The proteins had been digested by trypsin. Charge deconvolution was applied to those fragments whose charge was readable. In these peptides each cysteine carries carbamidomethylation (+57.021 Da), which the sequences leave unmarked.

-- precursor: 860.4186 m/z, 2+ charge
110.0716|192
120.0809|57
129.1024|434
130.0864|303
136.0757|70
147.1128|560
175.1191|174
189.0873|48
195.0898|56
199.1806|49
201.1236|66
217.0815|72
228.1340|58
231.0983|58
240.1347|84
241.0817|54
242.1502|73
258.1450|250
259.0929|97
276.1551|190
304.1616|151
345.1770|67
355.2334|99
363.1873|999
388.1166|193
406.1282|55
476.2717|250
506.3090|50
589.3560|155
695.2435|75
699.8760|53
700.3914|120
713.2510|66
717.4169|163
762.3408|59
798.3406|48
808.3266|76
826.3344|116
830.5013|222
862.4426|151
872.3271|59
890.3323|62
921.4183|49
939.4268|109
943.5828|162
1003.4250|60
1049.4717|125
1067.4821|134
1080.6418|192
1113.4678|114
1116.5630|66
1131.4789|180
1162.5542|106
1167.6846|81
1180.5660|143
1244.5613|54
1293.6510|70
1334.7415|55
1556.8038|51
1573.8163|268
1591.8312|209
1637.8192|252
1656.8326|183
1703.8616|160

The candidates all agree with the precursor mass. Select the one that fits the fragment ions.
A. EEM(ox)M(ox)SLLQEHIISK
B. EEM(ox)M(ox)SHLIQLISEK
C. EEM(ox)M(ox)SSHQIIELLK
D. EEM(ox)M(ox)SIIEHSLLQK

Answer: B

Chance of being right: 99%
Ion assignments: 147.11: y1+, 276.16: y2+, 363.19: y3+, 476.27: y4+, 589.36: y5+, 717.42: y6+, 830.50: y7+, 943.58: y8+, 1080.64: y9+, 1167.68: y10+, 259.09: b2+, 406.13: b3+, 890.33: b7+, 1003.43: b8+, 1131.48: b9+, 1244.56: b10+, 129.10: y1-H2O+, 130.09: y1-NH3+, 258.15: y2-H2O+, 345.18: y3-H2O+, 700.39: y6-NH3+, 241.08: b2-H2O+, 388.12: b3-H2O+, 872.33: b7-H2O+, 939.43: b8-CH4SO+, 1067.48: b9-CH4SO+, 1113.47: b9-H2O+, 1180.57: b10-CH4SO+, 1293.65: b11-CH4SO+, 231.10: a2+, 189.09: internal SE-CO, 201.12: internal IS, 217.08: internal SE, 242.15: internal IQ, 355.23: internal LIQ, 110.07: H immonium